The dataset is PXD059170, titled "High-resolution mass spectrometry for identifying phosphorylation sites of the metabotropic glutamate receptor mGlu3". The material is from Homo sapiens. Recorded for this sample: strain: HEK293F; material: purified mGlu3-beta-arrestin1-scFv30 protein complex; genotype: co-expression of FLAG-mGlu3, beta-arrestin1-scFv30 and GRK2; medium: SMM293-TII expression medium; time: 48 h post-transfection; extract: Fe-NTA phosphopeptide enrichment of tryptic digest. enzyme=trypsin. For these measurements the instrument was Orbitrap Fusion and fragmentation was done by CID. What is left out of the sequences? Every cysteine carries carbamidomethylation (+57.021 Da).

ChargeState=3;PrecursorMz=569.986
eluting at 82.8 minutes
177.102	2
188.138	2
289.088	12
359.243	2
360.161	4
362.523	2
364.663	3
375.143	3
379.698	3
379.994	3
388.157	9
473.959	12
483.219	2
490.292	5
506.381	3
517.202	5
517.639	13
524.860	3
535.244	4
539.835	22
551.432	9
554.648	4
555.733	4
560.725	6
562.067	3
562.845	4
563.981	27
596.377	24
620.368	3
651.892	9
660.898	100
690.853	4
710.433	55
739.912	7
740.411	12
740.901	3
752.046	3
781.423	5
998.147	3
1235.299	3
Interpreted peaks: 660.90 is y11^2, 710.43 is y12^2, 563.98 is precursor-H2O^3, 596.38 is y10^2, 539.84 is y9^2, 517.64 is y13^3, 473.96 is y12^3, 289.09 is b2, 388.16 is b3, 651.89 is y11-H2O^2, 517.20 is b4, 781.42 is b13^2, 360.16 is a3
Best match: [Formyl]-EMVELPLRHPALFK
P(correct): 40%
Lower-ranked matches: something unlisted (prob. 60%)
Observed mass: 1706.936 Da